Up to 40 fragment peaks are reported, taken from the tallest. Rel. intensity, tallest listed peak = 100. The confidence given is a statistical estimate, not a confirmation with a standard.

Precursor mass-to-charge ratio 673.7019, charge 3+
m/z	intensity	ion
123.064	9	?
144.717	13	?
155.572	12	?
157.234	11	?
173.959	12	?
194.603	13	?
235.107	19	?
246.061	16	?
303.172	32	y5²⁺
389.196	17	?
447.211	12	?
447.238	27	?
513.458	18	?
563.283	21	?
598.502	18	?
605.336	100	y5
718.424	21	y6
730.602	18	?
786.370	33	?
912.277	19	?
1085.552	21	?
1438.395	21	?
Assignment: VVSDKWLGSETVLPVSFR 60% / something else 40%
Precursor neutral mass: 2018.084 Da

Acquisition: Biological source: Arabidopsis thaliana. Soluble leaf proteins immunoprecipitated with anti-YFP µMACS beads; TCA precipitation, microwave trypsin digestion, optional Phoenix cleanup; nanoAcquity C18 90-min gradient, Q Exactive DDA top12 HCD; MaxQuant. Protease: trypsin. MS/MS acquired on Q Exactive. Multiply charged fragments may be listed at their singly charged m/z, since the data were charge-deconvoluted.